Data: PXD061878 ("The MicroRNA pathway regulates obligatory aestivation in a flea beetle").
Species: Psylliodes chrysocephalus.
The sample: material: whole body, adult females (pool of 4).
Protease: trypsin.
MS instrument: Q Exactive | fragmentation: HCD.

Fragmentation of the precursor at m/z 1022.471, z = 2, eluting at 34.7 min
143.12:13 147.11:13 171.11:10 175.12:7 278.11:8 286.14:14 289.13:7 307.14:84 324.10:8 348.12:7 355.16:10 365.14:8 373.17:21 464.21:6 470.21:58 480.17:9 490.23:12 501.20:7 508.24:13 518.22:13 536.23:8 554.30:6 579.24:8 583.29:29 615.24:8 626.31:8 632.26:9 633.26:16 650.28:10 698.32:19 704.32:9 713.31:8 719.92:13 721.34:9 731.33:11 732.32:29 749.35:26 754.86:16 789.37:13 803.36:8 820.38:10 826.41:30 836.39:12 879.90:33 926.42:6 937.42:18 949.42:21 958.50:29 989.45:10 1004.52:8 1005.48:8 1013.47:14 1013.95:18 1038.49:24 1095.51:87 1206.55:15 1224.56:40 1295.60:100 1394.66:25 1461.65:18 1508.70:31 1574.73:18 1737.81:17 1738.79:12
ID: GLDSYNVAEGPDKDIYC(+57.02)K
Estimated confidence: almost certain
Modified residues: carbamidomethylation on C17; Bond coverage: 15 of 17; Source protein: LIM zinc-binding domain-containing protein (PSYICH_LOCUS7590, A0A9P0CQ77); Organism: Psylliodes chrysocephalus; Measured neutral mass: 2042.927 Da
Identified fragments: 147.11 [y1], 307.14 [y2], 470.21 [y3], 583.29 [y4], 698.32 [y5], 826.41 [y6], 1038.49 [y8], 1095.51 [y9], 1224.56 [y10], 1295.60 [y11], 1394.66 [y12], 1508.70 [y13], 754.86 [y13²⁺], 836.39 [y14²⁺], 879.90 [y15²⁺], 937.42 [y16²⁺], 171.11 [b2], 286.14 [b3], 373.17 [b4], 536.23 [b5], 650.28 [b6], 749.35 [b7], 820.38 [b8], 949.42 [b9], 1461.65 [b14], 731.33 [b14²⁺], 1574.73 [b15], 1737.81 [b16], 289.13 [y2-H2O], 1206.55 [y10-H2O], 355.16 [b4-H2O], 518.22 [b5-H2O], 632.26 [b6-H2O], 633.26 [b6-NH3], 732.32 [b7-NH3], 803.36 [b8-NH3], 143.12 [a2], 508.24 [a5], 1013.47 [precursor-H2O²⁺], 1013.95 [precursor-NH3²⁺], 278.11 [int. YN], 324.10 [int. YC(+57.02)], 365.14 [int. SYN], 464.21 [int. SYNV], 480.17 [int. DSYN]